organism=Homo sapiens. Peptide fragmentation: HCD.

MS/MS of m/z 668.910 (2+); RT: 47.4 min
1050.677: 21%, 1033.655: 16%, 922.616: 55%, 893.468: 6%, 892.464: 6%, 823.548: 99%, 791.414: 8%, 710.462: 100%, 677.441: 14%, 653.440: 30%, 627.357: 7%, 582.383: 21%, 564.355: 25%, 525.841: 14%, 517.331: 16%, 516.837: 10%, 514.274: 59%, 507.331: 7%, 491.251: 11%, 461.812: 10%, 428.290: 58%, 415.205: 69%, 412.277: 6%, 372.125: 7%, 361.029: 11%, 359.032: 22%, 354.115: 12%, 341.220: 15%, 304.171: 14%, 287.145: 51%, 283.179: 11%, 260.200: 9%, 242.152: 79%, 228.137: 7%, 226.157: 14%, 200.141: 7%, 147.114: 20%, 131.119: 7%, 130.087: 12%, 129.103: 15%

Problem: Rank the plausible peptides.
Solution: (+42.01)-MIQVLGPKPALK
Posterior probability: 99%

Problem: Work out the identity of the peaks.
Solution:
147.11 y1 +K
260.20 y2 +L
428.29 y4 +PA
653.44 y6 +PK
710.46 y7 +G
823.55 y8 +L
412.28 y8++
922.62 y9 +V
461.81 y9++
1050.68 y10 +Q
525.84 y10++
582.38 y11++ +I
287.15 b2 +(+42.01)-MI
415.21 b3 +Q
514.27 b4 +V
627.36 b5 +L
129.10 y1-H2O
130.09 y1-NH3
1033.66 y10-NH3
517.33 y10-NH3++
200.14 internal QV-CO
226.16 internal PK
228.14 internal QV
242.15 internal IQ
283.18 internal GPK
341.22 internal IQV
507.33 internal PKPAL

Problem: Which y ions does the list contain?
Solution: y1, y2, y4, y6, y7, y8, y9, y10 and y11.